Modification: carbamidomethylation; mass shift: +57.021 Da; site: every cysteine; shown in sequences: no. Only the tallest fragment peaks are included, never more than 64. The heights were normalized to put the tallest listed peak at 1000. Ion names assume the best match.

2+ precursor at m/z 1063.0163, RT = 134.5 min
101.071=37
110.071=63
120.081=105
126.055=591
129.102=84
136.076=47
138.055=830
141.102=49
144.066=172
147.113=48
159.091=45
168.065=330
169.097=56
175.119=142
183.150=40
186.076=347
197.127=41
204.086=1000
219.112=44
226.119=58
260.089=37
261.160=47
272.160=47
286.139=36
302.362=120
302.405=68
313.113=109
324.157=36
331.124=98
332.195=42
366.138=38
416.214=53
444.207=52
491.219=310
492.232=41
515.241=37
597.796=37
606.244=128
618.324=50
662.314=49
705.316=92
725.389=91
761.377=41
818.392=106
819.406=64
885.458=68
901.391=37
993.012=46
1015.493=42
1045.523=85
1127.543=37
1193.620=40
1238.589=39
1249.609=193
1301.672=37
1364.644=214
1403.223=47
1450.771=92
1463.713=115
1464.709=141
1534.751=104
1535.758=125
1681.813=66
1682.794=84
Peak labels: y1 +R at 175.119 | y5 at 491.219 | y6 +D at 606.244 | y7 +V at 705.316 | y8 +L at 818.392 | y10 +NI at 1045.523 | y12 +GF at 1249.609 | y13 +N[Deamidated] at 1364.644 | y14 +V at 1463.713 | y15 +A at 1534.751 | y16 +F at 1681.813 | b3 +GDS at 260.089 | b4 +A at 331.124 | b5 +L at 444.207 | b7 +FA at 662.314 | b8 +V at 761.377 | b4-H2O at 313.113 | a5 at 416.214 | int(SAL) at 272.160 | int(AVN[Deamidated]) at 286.139 | int(ALF) at 332.195 | immonium F at 120.081 | y8 13C at 819.406 | y14 13C at 1464.709 | y15 13C at 1535.758 | y16 13C at 1682.794
Proposed peptide: GDSALFAVN[Deamidated]GFNILVDGGSDR
Confidence in the match: 99%
Modifications: deamidation on N9; Calculated mass: 2124.0124 Da; Precursor error: +2.7 ppm; Matched intensity: 35%; Bonds covered: 13 of 20; Precursor neutral mass: 2124.018 Da; Residues the ladder does not order: G1-S3, G10-F11, N12-I13, G17-D20

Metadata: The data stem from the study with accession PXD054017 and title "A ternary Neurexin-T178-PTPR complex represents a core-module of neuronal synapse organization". The study covers Mus musculus and Rattus norvegicus. Experimental condition: material: brain membrane fraction; treatment: none (input membranes); method: Q Exactive HF-X, HCD top25. The protease here was trypsin. The spectra were recorded with HCD fragmentation.